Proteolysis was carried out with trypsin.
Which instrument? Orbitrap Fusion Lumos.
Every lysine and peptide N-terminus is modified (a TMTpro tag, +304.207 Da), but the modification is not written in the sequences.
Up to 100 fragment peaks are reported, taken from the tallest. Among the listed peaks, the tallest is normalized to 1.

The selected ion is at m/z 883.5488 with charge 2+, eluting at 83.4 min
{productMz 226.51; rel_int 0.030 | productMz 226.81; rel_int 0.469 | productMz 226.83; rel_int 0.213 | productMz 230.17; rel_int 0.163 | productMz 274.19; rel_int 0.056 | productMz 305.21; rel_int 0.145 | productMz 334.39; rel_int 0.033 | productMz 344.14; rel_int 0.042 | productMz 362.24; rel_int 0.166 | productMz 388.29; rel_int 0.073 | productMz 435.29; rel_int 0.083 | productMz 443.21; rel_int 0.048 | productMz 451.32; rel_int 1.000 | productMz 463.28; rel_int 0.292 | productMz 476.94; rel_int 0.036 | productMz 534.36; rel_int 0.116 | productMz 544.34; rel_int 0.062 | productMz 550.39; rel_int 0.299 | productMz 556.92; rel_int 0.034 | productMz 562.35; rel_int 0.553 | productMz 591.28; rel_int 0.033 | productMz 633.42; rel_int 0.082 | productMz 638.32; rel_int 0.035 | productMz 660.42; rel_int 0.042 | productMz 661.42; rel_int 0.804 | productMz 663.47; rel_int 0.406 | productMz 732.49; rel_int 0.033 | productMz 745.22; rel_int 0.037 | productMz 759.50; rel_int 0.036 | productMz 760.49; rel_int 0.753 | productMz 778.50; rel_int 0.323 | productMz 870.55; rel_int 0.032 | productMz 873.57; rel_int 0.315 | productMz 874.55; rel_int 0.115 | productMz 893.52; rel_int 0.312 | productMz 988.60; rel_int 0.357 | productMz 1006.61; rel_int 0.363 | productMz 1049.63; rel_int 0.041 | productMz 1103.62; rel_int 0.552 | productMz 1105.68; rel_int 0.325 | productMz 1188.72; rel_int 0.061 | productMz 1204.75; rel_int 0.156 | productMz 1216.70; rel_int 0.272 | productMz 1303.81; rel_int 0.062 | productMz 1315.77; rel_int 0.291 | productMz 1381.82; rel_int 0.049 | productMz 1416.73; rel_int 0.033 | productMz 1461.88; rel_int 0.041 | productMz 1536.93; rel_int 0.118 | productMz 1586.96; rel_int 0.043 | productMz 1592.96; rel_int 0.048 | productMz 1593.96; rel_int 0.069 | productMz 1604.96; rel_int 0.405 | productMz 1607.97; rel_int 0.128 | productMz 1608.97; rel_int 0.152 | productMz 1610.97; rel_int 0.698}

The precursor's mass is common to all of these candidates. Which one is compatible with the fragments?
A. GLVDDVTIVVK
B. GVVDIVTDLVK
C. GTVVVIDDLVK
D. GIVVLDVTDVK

Best fit: C
Matched b and y ions by option: 5 for A, 9 for B, 19 for C and 5 for D.

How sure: 99%
Annotation:
ion	m/z
y1 +K	451.32
y2 +V	550.39
y3 +L	663.47
y4 +D	778.50
y5 +D	893.52
y6 +I	1006.61
y7 +V	1105.68
y8 +V	1204.75
y9 +V	1303.81
b1 +G	362.24
b2 +T	463.28
b3 +V	562.35
b4 +V	661.42
b5 +V	760.49
b6 +I	873.57
b7 +D	988.60
b8 +D	1103.62
b9 +L	1216.70
b10 +V	1315.77
b3-H2O	544.34
a2	435.29
a3	534.36
a4	633.42
a5	732.49
a9	1188.72
precursor-H2O++	874.55
internal IDD	344.14
internal VIDD	443.21
cleaved tag	305.21